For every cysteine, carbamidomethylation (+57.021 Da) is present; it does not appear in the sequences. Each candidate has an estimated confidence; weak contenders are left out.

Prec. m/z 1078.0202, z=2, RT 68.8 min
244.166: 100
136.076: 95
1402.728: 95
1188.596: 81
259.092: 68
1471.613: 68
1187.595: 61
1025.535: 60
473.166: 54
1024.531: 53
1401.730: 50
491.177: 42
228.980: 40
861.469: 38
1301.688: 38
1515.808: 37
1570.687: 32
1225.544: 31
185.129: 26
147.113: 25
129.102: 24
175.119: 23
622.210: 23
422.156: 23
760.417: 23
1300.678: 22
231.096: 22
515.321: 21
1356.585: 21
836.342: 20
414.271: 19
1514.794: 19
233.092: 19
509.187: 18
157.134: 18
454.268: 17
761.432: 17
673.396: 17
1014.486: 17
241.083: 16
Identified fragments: {"157.134": "a2", "175.119": "y1", "185.129": "b2", "454.268": "b5-H2O", "1225.544": "y12", "1356.585": "y13", "1471.613": "y14", "1570.687": "y15"}
Suggested sequence: IALSSLVDMSSDANFTEAGAR 90%
Mods: none
Matched intensity: 16%
Bonds covered: 6 of 20
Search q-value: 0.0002
Neutral mass: 2154.026 Da
Order taken from the database: I1-A2, L3-L6, S10-A20
Further peaks fit a co-eluting peptide: EEYSMITLYYTSGTTGLPK [z=2] - y1 147.113, y2 244.166, b2 259.092, y4 414.271, b3 422.156, b4 509.187, y5 515.321, y8 760.417, y9 861.469, y10 1024.531, y11 1187.595, y12 1300.678, y13 1401.730

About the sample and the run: The sample: organism: Metallosphaera javensis; material: whole cells; treatment: none (host monoculture). Enzymatic digestion was performed using trypsin. How were the spectra acquired? On Orbitrap Exploris 480, using HCD.